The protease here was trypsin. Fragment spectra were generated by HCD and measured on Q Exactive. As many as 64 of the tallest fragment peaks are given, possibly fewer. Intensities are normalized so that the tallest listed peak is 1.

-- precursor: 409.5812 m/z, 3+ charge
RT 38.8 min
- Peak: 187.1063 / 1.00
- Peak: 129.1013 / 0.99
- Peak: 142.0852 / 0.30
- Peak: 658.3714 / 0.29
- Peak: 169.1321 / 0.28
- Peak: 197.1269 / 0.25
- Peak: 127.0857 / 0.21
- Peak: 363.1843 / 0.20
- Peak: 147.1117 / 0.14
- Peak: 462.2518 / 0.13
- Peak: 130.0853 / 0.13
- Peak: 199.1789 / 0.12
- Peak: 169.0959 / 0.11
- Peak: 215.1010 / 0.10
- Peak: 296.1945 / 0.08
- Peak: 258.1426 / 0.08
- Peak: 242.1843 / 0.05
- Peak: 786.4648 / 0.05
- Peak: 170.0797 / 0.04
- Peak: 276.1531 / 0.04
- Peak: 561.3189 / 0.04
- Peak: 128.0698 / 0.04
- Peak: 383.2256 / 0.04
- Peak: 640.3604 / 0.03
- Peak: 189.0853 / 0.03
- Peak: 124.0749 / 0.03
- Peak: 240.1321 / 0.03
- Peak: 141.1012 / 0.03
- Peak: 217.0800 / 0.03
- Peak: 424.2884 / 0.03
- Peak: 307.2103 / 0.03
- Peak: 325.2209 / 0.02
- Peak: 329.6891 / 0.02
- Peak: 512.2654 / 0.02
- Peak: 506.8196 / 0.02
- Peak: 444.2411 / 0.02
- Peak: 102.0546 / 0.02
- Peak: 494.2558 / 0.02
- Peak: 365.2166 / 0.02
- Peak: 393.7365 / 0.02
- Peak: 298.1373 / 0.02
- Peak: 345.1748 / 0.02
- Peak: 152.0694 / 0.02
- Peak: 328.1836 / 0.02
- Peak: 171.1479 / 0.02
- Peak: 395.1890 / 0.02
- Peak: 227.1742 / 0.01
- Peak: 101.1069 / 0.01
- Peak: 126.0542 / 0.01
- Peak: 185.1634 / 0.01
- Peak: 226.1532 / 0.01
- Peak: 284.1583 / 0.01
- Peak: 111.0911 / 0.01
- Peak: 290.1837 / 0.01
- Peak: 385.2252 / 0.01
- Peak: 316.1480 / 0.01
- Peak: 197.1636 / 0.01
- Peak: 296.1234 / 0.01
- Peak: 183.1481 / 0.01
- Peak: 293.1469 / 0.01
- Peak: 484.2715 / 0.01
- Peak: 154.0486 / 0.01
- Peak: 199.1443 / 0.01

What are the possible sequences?
* DVLLKPVVSEK 0.99

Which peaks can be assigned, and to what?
{"187.1063": "a2", "129.1013": "y1-H2O", "658.3714": "y6", "169.1321": "internal PV-CO", "197.1269": "internal PV", "363.1843": "y3", "147.1117": "y1", "462.2518": "y4", "130.0853": "y1-NH3", "199.1789": "internal LL-CO", "215.1010": "b2", "296.1945": "internal PVV", "258.1426": "y2-H2O", "242.1843": "internal LK", "786.4648": "y7", "276.1531": "y2", "561.3189": "y5", "383.2256": "internal PVVS", "640.3604": "y6-H2O", "189.0853": "internal SE-CO", "217.0800": "internal SE", "424.2884": "internal KPVV", "325.2209": "internal KPV", "329.6891": "y6²⁺", "512.2654": "internal PVVSE", "506.8196": "y9²⁺", "444.2411": "y4-H2O", "102.0546": "E immonium", "393.7365": "y7²⁺", "298.1373": "internal VSE-H2O", "345.1748": "y3-H2O", "328.1836": "b3", "171.1479": "internal VV-CO", "227.1742": "internal LL", "101.1069": "K immonium", "226.1532": "internal KP", "385.2252": "y7-NH3²⁺", "316.1480": "internal VSE", "199.1443": "internal VV"}

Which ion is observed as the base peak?
That peak, m/z 187.1063, is a2: the first 2 residues (DV), charge 1+, minus CO.